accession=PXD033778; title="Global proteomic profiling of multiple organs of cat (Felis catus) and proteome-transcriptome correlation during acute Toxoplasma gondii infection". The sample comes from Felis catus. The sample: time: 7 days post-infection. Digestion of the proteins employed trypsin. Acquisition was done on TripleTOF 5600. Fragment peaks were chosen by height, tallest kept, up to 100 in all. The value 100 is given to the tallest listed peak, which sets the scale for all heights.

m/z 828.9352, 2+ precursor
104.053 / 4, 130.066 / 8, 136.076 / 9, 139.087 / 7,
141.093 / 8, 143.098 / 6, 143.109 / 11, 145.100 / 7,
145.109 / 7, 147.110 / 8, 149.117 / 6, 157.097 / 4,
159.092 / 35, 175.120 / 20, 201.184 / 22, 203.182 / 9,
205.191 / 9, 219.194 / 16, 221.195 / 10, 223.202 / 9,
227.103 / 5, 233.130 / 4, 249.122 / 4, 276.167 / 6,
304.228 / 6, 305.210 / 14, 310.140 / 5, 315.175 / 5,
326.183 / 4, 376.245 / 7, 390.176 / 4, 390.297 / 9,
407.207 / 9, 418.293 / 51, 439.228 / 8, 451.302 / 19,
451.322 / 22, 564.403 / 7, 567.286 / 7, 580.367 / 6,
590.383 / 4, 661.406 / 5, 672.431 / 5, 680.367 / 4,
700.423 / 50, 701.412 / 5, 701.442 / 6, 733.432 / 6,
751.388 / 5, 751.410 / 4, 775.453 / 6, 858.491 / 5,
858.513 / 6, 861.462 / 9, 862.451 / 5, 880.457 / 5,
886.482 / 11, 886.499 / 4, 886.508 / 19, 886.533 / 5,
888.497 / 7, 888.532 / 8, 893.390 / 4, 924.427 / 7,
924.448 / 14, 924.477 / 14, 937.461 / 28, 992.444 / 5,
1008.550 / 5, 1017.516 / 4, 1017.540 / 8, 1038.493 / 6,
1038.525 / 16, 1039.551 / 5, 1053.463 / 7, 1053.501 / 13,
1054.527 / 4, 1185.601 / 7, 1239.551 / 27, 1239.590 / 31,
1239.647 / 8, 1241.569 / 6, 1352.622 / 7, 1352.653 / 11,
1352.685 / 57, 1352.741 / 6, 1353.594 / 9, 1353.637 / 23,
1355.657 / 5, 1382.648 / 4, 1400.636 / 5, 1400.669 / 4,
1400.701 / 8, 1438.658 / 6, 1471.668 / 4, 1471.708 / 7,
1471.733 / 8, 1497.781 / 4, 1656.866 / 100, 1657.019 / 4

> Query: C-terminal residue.
Arginine (R).

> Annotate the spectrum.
{"y1 +R": 175.120, "y3 +TM": 407.207, "y8": 924.448, "y9 +E": 1053.501, "y10 +W": 1239.590, "b1 +(itraq8)-L": 418.293, "b3 +WE": 733.432, "b5 +GA": 861.462, "b6 +F": 1008.550, "y3-NH3": 390.176, "a1": 390.297, "p": 1656.866, "immonium M": 104.053, "immonium W": 159.092, "whole tag": 305.210}

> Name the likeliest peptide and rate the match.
{"(itraq8)-LWEGAFLETMR": 0.99}

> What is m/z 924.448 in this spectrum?
m/z 924.448 is labelled y8, which refers to the last 8 residues (GAFLETMR), charge 1+.

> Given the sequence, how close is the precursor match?
Error in ppm: -5.4 (calculated m/z 828.9397).

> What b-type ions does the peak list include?
b1, b3, b5 and b6.